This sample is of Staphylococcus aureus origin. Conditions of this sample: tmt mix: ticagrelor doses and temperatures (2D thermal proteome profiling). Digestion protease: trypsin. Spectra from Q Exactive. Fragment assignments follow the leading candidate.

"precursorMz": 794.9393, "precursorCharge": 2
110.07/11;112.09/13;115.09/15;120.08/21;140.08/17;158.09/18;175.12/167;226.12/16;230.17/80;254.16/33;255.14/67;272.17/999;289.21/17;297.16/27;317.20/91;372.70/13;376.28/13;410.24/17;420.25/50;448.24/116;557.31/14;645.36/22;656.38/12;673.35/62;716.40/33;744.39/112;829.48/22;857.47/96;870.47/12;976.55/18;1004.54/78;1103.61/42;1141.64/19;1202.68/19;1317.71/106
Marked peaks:
- y1, 175.12
- y2, 272.17
- y10, 1141.64
- b1, 317.20
- b2, 448.24
- b4, 673.35
- b5, 744.39
- b6, 857.47
- b7, 1004.54
- b8, 1103.61
- b9, 1202.68
- b10, 1317.71
- y1-NH3, 158.09
- y2-H2O, 254.16
- y2-NH3, 255.14
- a1, 289.21
- a2, 420.25
- a4, 645.36
- a5, 716.40
- a6, 829.48
- a7, 976.55
- int. PQ, 226.12
- int. PQA, 297.16
- int. PQAL, 410.24
- int. PQALF, 557.31
- int. PQALFV, 656.38
- imm(R-NH3), 112.09
- imm(F), 120.08
- tag ion, 230.17
Candidate sequences:
  [TMT6plex]-SMPQALFVVDPR, probability 99%
Modifications: a TMT 6/10/11-plex tag on the N-terminus
Theoretical neutral mass: 1587.8646 Da
Error: -0.3 ppm
Bond coverage: 10 of 11
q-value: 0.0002
From protein: Small ribosomal subunit protein uS2 (rpsB, P66543)
Protein positions: 156-167
Neutral mass: 1587.864 Da